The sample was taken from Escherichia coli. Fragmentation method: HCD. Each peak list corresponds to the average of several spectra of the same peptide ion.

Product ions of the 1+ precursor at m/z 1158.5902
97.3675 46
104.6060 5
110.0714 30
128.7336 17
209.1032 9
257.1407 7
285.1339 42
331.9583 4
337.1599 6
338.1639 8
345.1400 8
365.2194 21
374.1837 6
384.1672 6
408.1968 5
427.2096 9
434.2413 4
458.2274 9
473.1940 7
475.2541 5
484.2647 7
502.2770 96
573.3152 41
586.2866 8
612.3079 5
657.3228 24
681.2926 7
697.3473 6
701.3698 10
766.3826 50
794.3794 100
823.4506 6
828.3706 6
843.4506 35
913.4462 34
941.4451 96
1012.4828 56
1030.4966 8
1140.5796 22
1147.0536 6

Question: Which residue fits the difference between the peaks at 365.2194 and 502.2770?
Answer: A residue mass of 137.0589, that of histidine (H), matches the observed gap of 137.0576.

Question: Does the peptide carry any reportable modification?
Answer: No modifications to list.

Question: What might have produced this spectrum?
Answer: ISDAAQAHFAK (99%)

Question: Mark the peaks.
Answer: 110.0714 [imm(H)]; 209.1032 [int AH]; 257.1407 [int HF-CO]; 285.1339 [int HF]; 337.1599 [int QAH]; 345.1400 [int SDAA]; 365.2194 [y3]; 408.1968 [int AQAH]; 427.2096 [int AHFA]; 458.2274 [b5]; 484.2647 [y4-H2O]; 502.2770 [y4]; 573.3152 [y5]; 586.2866 [b6]; 657.3228 [b7]; 701.3698 [y6]; 766.3826 [a8]; 794.3794 [b8]; 843.4506 [y8]; 913.4462 [a9]; 941.4451 [b9]; 1012.4828 [b10]; 1140.5796 [parent-H2O]

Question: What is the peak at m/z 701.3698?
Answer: m/z 701.3698 is identified as y6, representing the last 6 residues (QAHFAK), charge 1+.

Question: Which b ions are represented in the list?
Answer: b5, b6, b7, b8, b9 and b10.

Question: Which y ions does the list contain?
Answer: y3, y4, y5, y6 and y8.